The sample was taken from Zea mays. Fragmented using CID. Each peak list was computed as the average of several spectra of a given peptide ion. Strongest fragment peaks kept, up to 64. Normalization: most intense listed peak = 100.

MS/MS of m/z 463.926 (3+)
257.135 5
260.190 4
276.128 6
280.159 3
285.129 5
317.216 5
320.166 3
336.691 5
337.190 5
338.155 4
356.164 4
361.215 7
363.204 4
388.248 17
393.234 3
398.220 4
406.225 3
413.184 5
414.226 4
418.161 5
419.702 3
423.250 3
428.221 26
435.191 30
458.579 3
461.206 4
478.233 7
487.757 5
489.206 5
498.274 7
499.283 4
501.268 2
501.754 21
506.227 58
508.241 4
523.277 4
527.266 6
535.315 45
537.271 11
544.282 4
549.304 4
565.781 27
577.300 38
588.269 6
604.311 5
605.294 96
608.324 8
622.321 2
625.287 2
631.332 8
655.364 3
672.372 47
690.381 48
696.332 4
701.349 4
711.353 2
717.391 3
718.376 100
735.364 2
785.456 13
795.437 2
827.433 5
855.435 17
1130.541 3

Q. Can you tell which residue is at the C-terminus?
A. Lysine (K)

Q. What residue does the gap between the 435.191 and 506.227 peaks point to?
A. That is a gap of 71.036, so it matches alanine (A) (residue mass 71.037).

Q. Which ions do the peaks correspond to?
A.
  718.376 b(6)
  605.294 b(5)
  506.227 b(4)
  690.381 a(6)
  672.372 y(6)
  535.315 y(5)
  577.300 a(5)
  435.191 b(3)
  565.781 b(10) 2+
  428.221 b(7) 2+
  501.754 b(8) 2+
  388.248 y(4)
  855.435 b(7)
  785.456 y(7)
  537.271 b(9) 2+
  608.324 y(11)-H2O 2+
  478.233 a(4)
  588.269 b(5)-NH3
  276.128 int(FAG)
  257.135 int(HF-CO)
  413.184 int(HFAG)
  827.433 a(7)
  285.129 int(HF)
  418.161 b(3)-NH3
  336.691 y(6) 2+
  317.216 y(3)
  489.206 b(4)-NH3
  260.190 y(2)
  701.349 b(6)-NH3
  356.164 int(HFA)
  419.702 b(7)-NH3 2+
  320.166 b(2)
  393.234 y(7) 2+
  622.321 b(11) 2+

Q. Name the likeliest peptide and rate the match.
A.
1. RYDAVIHFAGLK (near certain, 99%)

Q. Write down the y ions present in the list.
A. y2, y3, y4, y5, y6 and y7.

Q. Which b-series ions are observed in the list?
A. b2, b3, b4, b5, b6, b7, b8, b9, b10 and b11.